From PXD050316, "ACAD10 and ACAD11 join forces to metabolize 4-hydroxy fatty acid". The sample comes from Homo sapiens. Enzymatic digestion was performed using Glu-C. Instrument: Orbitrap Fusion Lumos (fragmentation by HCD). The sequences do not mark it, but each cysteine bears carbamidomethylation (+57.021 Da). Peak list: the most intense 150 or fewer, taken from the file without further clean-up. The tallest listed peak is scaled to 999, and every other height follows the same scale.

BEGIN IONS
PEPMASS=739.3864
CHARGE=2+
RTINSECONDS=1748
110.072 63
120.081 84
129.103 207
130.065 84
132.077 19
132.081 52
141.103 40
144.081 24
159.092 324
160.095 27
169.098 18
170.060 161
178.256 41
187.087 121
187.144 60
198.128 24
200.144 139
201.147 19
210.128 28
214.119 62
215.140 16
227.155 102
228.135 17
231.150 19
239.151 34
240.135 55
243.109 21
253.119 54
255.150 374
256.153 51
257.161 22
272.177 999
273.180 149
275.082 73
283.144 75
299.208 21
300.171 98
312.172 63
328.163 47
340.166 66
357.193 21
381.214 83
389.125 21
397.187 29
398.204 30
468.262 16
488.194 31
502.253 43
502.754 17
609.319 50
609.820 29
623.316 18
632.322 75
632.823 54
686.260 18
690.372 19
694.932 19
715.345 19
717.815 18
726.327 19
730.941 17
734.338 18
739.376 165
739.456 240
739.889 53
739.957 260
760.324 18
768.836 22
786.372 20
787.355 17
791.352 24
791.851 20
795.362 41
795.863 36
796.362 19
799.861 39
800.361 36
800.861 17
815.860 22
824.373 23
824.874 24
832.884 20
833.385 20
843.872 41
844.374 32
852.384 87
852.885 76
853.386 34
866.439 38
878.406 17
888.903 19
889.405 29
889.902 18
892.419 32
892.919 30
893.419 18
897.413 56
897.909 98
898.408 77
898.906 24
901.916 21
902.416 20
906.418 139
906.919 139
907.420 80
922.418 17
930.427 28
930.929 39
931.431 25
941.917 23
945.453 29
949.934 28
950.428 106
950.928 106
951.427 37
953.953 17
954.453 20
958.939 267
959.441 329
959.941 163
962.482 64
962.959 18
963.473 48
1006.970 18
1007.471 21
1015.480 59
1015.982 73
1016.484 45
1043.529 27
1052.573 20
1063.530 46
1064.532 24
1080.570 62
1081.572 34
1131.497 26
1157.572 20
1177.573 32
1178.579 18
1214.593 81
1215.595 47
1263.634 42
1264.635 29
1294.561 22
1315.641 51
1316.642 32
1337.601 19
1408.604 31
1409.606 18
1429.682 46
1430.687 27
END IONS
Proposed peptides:
1. TLPGERPDTIHLE (prob. 80%)
Assignments:
immonium H: 110.072
a2: 187.144
b2: 215.140
y3: 398.204
b11++: 609.319
b11++ 13C: 609.820
y11-H2O++: 623.316
y11++: 632.322
y11++ 13C: 632.823
b8: 866.439
a10: 1052.573
b10: 1080.570
b10 13C: 1081.572
y11: 1263.634
y11 13C: 1264.635